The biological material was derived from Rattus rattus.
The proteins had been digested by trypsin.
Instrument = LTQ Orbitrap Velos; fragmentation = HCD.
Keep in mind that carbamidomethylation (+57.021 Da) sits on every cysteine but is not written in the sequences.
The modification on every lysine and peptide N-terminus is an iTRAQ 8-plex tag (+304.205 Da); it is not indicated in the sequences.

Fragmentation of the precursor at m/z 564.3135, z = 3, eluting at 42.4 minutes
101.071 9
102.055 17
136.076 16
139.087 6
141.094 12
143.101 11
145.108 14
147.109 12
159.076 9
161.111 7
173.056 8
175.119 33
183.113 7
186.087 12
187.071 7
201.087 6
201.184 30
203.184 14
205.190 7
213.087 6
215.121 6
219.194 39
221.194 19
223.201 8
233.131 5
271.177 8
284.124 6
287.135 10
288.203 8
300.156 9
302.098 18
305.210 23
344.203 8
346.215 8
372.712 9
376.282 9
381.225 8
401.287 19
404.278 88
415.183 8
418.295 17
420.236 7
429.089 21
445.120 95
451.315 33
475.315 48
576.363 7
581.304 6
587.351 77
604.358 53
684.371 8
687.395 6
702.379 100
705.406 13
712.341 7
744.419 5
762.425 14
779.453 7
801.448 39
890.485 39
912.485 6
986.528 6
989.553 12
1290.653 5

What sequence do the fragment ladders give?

The precursor is at m/z 564.3135, its charge is 3+, and its neutral mass is 1689.919 Da.

y ladder, starting at 19.018 for water plus a proton, read from the C-terminus:
y1 175.119: +156.101 = R
y2 288.203: +113.084 = L/I
y3 401.287: +113.084 = L/I
y? 587.351: +186.064 = a gap, perhaps W, or A + D, or E + G
y? 702.379: +115.028 = D
y? 801.448: +99.069 = V
y? 986.528: +185.080 = a gap, perhaps A + N, or G + Q
MH+ minus the last y ion: 704.40 = a stretch that the mass alone does not identify

b series read N-terminus first; origin at a proton (1.007):
b1 404.278: +403.271 = V with the terminal +304.21
b2 475.315: +71.037 = A
b3 604.358: +129.043 = E
b4 705.406: +101.048 = T
b5 762.425: +57.019 = G
b6 890.485: +128.060 = Q
b7 989.553: +99.068 = V
b? 1290.653: +301.100 = a gap, perhaps D + W
Between the last b ion and the whole peptide (MH+ - H2O): 382.26 = a stretch that the mass alone does not identify

Reading, N- to C-terminus: VAETGQVD{186.064}LLR (unresolved stretches are given as masses). Mass does not tell L from I, so L stands for either.

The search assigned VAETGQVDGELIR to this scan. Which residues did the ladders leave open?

GE accounts for the 186.064 gap (calc. 186.064).
Its calculated mass is 1689.920 Da, and the precursor gives 1689.919.

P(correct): 99%
Peak annotations:
ion	m/z
y6	702.379
b1	404.278
y5	587.351
b3	604.358
b2	475.315
b6	890.485
y7	801.448
y1	175.119
intact tag	305.210
y3	401.287
int DGE	302.098
Imm-E	102.055
b5	762.425
b4	705.406
int GQ	186.087
b7	989.553
int TGQ	287.135
Imm-Q	101.071
int TG	159.076
a1	376.282
int GEL	300.156
int DG	173.056
y2	288.203
int DGEL	415.183
y6-18	684.371
y2-17	271.177
a3	576.363
int GE	187.071
y9	986.528
y8-17	912.485
b4-18	687.395
int AE	201.087
b5-18	744.419
b10	1290.653